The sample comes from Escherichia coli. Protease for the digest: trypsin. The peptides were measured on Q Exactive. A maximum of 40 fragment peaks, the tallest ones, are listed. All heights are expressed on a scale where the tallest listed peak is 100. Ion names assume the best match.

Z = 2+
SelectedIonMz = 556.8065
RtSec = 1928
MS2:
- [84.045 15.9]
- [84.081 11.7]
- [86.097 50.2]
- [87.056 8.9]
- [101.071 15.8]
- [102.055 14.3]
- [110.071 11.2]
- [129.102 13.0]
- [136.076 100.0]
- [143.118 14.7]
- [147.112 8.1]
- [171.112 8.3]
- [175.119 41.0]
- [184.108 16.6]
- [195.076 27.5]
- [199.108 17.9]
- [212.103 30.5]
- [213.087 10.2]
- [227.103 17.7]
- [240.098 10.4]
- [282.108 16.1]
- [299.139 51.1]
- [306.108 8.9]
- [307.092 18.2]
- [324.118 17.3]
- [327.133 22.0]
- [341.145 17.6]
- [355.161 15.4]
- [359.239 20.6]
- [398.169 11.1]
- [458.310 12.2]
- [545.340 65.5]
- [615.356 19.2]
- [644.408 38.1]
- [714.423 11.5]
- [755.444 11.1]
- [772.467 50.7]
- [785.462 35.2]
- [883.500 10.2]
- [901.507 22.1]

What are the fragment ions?
| m/z | ion |
|---|---|
| 175.12 | y1+ +R |
| 359.24 | y3+ +AL |
| 458.31 | y4+ +V |
| 545.34 | y5+ +S |
| 644.41 | y6+ +V |
| 772.47 | y7+ +Q |
| 901.51 | y8+ +E |
| 212.10 | b2+ +NP |
| 341.15 | b3+ +E |
| 755.44 | y7-NH3+ |
| 883.50 | y8-H2O+ |
| 195.08 | b2-NH3+ |
| 324.12 | b3-NH3+ |
| 87.06 | a1+ |
| 184.11 | a2+ |
| 143.12 | internal VA-CO |
| 171.11 | internal VA |
| 199.11 | internal PE-CO |
| 227.10 | internal PE |
| 355.16 | internal PEQ |
| 84.05 | immonium E-H2O |
| 86.10 | immonium L/I |
| 101.07 | immonium Q |
| 102.06 | immonium E |

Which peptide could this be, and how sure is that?
NPEQVSVALR
ID confidence: high
Next best: none found

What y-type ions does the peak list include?
y1, y3, y4, y5, y6, y7 and y8.

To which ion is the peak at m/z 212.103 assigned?
The peak at m/z 212.103 is the ion b2+, which here means the first 2 residues (NP), charge 1+.

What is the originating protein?
HTH-type transcriptional regulator GntR (gntR, P0ACP5), residues 28 to 37.